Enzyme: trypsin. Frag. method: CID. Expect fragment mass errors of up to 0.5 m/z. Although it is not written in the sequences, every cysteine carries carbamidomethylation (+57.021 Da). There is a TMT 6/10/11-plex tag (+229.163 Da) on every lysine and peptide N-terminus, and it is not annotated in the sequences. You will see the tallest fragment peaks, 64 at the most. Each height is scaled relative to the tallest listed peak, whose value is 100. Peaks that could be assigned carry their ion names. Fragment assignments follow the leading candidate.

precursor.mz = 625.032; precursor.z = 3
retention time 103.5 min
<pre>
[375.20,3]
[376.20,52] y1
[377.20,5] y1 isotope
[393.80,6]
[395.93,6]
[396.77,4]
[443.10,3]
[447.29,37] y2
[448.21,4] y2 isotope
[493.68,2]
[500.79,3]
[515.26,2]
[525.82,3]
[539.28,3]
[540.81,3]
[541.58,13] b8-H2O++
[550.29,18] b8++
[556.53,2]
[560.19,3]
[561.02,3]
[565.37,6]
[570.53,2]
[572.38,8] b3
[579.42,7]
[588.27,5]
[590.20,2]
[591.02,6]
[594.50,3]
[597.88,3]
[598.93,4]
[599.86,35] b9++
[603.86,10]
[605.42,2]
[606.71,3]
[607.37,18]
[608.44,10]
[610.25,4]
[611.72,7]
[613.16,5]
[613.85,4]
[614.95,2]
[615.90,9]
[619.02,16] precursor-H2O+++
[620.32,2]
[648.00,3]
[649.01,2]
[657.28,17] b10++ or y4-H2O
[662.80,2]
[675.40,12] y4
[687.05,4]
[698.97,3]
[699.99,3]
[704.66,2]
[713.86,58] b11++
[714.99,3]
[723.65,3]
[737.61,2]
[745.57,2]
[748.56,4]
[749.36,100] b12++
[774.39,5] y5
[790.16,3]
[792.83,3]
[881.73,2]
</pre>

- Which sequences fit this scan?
  LNDQANTLVDLAK [confident, 99%]